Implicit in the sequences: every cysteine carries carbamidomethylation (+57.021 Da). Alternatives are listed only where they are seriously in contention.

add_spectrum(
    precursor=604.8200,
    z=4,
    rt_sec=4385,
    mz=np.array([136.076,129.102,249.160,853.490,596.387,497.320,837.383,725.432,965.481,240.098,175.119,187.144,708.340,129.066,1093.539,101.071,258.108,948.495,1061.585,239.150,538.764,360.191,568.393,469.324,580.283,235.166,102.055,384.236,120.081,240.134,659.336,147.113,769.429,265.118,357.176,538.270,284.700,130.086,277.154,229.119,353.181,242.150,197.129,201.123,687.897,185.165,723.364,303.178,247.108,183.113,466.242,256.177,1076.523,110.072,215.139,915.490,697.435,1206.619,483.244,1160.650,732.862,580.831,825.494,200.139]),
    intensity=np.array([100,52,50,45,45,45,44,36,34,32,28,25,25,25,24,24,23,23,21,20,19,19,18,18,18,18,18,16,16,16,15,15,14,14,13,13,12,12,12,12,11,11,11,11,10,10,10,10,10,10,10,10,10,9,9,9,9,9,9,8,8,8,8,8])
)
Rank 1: VRQLVEQVEQ[Deamidated]IQKEQNYQR
Reliability: probable
Monoisotopic mass: 2415.2506 Da | Share of listed intensity explained: 63% | Cleavages seen: 16 of 18 | Stretches of unproven order: V1-R2, E9-Q10
Peaks accounted for:
101.071	immonium Q
102.055	immonium E
120.081	b2-NH3++
136.076	immonium Y
175.119	y1
201.123	int(VE-CO)
229.119	int(VE)
239.150	b2-NH3
240.098	int(EQ-H2O)
242.150	int(QL)
256.177	b2
258.108	int(EQ)
303.178	y2
357.176	int(VEQ)
384.236	b3
466.242	y3
469.324	a4
483.244	y7++
497.320	b4
538.270	y8-H2O++
538.764	y8-NH3++
568.393	a5
580.283	y4
596.387	b5
659.336	y10-H2O++
697.435	a6
708.340	y5
725.432	b6
732.862	y11++
825.494	a7
837.383	y6
853.490	b7
965.481	y7
1093.539	y8
1206.619	y9

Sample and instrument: The sample material stems from Homo sapiens. Experimental condition: material: fibroblast cells; treatment: interleukin 1-beta; extract: nuclear protein fraction; method: data-dependent LC-MS/MS, Q Exactive, label-free. Digestion protease: trypsin. Fragmentation used: HCD.